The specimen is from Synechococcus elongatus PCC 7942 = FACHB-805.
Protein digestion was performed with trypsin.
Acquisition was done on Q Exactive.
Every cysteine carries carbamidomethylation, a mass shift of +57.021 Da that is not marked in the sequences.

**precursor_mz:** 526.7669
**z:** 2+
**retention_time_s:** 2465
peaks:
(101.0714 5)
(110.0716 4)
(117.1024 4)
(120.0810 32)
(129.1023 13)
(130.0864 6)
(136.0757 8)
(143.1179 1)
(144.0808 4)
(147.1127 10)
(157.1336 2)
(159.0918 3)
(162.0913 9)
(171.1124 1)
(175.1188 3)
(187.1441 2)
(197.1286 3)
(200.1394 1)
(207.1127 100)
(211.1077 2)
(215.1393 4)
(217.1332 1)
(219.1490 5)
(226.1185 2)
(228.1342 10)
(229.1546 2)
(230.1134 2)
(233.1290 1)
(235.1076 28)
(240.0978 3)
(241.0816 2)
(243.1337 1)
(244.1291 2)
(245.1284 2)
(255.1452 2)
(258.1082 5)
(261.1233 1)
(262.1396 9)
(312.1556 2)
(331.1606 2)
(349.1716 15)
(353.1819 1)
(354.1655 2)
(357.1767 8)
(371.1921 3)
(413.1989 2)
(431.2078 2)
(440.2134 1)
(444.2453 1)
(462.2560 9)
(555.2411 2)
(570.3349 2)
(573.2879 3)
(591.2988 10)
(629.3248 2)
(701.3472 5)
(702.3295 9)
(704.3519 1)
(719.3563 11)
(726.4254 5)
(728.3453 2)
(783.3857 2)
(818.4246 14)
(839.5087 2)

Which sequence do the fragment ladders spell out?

Precursor neutral mass is 1051.519 Da (m/z 526.7669, charge state 2+).

y ions in order from the C-terminus, measured from water plus a proton (19.018):
y1 147.1127: +128.0949 = K
y2 262.1396: +115.0269 = D
y3 349.1716: +87.0320 = S
y4 462.2560: +113.0844 = L/I
y5 591.2988: +129.0428 = E
y6 719.3563: +128.0575 = Q
y7 818.4246: +99.0683 = V
MH+ exceeds the last y ion by 234.10, corresponding to a gap consistent with A + Y, or F + S, or H + P

Partial sequence: {234.10}VQELSDK. L stands for leucine or isoleucine, which have the same mass.

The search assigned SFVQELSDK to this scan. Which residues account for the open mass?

- SF: calculated 234.100, observed 234.10
Whole peptide: calculated 1051.519 Da, measured 1051.519.

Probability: 99%
Fragment ions:
101.0714	immonium Q
120.0810	immonium F
129.1023	y1-H2O
130.0864	y1-NH3
147.1127	y1
200.1394	internal VQ-CO
207.1127	a2
215.1393	internal EL-CO
228.1342	internal VQ
230.1134	internal QE-CO
235.1076	b2
240.0978	internal QE-H2O
243.1337	internal EL
244.1291	y2-H2O
258.1082	internal QE
262.1396	y2
331.1606	y3-H2O
349.1716	y3
353.1819	internal QEL-H2O
357.1767	internal VQE
371.1921	internal QEL
444.2453	y4-H2O
462.2560	y4
573.2879	y5-H2O
591.2988	y5
701.3472	y6-H2O
702.3295	y6-NH3
719.3563	y6
818.4246	y7